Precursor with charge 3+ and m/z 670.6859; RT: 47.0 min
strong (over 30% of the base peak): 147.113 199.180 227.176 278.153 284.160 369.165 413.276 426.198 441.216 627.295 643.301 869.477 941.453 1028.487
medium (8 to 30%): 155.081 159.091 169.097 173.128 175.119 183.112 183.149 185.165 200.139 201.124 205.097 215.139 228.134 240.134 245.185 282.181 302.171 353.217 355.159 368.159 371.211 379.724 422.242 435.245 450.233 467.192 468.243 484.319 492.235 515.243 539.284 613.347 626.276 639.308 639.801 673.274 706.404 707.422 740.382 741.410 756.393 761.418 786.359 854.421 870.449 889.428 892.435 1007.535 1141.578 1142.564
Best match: LIKEEQQLSSNLWYMK, probability 0.99
Modified residues: none
Calculated mass: 2009.0292 Da
Precursor mass error: +3.3 ppm
Matched intensity: 50%
Bond coverage: 13 of 15
Order taken from the database: K3-E4
Fragment annotation: 147.113 (y1), 159.091 (imm W), 173.128 (LS-CO internal), 183.112 (LS-H2O internal), 199.180 (a2), 200.139 (NL-CO internal), 201.124 (LS internal), 227.176 (b2), 228.134 (NL internal), 278.153 (y2), 371.211 (b6²⁺), 435.245 (b7²⁺), 441.216 (y3), 484.319 (b4), 515.243 (KEEQ internal), 613.347 (b5), 627.295 (y4), 740.382 (y5), 741.410 (b6), 854.421 (y6), 869.477 (b7), 892.435 (y14²⁺), 941.453 (y7), 1028.487 (y8), 1141.578 (y9)

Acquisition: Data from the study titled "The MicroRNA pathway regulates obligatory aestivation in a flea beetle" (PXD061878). Organism of origin: Psylliodes chrysocephalus. The sample: material: whole body, adult females (pool of 4). For digestion, trypsin was used. How were the spectra acquired? On Q Exactive, using HCD.